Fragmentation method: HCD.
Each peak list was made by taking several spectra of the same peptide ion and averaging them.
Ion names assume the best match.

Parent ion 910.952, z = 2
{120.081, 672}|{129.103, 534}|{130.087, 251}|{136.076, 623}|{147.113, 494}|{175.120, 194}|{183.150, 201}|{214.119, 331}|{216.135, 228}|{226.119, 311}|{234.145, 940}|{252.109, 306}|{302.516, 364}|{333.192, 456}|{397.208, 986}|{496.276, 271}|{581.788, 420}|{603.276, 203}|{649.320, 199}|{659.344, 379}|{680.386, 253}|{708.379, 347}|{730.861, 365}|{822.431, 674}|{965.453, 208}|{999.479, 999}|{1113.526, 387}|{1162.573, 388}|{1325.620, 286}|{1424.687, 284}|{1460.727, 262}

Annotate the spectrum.
147.113 is y1 +K, 234.145 is y2 +S, 397.208 is y3 +Y, 496.276 is y4 +V, 659.344 is y5 +Y, 999.479 is y8 +PQD, 1113.526 is y9 +N, 1460.727 is y12 +PLH, 730.861 is y12++, 214.119 is b3 +VGG, 708.379 is b7, 822.431 is b8 +N, 1162.573 is b11 +PQD, 581.788 is b11++, 1325.620 is b12 +Y, 1424.687 is b13 +V, 130.087 is y1-NH3, 216.135 is y2-H2O, 129.103 is a2, 680.386 is a7, 226.119 is internal PQ, 252.109 is internal HN, 603.276 is internal PQDYV, 120.081 is imm F, 136.076 is imm Y

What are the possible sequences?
{"VGGFPLHNPQDYVYSK": "very strong, 99%"}

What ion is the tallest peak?
m/z 999.479 is due to y8, that is, the last 8 residues (PQDYVYSK), charge 1+.